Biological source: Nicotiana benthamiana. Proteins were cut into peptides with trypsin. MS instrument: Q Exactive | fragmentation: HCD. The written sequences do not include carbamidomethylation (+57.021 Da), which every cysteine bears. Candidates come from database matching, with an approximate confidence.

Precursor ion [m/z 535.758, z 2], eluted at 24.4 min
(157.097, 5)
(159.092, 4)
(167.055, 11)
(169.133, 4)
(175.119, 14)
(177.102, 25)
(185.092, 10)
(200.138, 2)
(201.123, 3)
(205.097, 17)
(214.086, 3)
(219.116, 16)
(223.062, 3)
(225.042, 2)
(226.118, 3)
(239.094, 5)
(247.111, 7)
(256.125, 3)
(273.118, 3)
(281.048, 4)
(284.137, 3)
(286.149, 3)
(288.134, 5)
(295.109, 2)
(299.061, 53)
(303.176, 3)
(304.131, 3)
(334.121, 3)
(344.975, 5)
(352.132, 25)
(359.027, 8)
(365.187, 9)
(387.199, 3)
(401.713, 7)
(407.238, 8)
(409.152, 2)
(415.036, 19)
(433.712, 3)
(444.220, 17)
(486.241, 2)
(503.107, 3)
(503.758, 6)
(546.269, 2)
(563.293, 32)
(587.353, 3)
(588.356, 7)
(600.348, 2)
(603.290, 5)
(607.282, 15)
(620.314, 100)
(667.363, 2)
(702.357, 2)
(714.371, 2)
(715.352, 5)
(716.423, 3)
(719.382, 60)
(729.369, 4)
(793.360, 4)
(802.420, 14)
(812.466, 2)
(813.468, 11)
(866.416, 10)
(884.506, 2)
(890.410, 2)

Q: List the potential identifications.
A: GFM[Oxidation]VGPYQR (prob. 0.99)

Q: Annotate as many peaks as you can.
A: 175.119 is y(1), 303.176 is y(2), 563.293 is y(4), 620.314 is y(5), 719.382 is y(6), 866.416 is y(7), 433.712 is y(7)²⁺, 205.097 is b(2), 352.132 is b(3), 286.149 is y(2)-NH3, 546.269 is y(4)-NH3, 603.290 is y(5)-NH3, 702.357 is y(6)-NH3, 802.420 is y(7)-CH4SO, 401.713 is y(7)-CH4SO²⁺, 288.134 is b(3)-CH4SO, 334.121 is b(3)-H2O, 387.199 is b(4)-CH4SO, 444.220 is b(5)-CH4SO, 177.102 is a(2), 503.758 is p-CH4SO²⁺, 157.097 is int VG, 219.116 is int M[Oxidation]V-CO, 247.111 is int M[Oxidation]V, 295.109 is int FM[Oxidation], 304.131 is int M[Oxidation]VG

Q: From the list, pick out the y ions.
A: y1, y2, y4, y5, y6 and y7.

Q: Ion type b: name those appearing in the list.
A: b2 and b3.

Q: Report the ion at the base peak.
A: That peak, m/z 620.314, is y(5): the last 5 residues (GPYQR), charge 1+.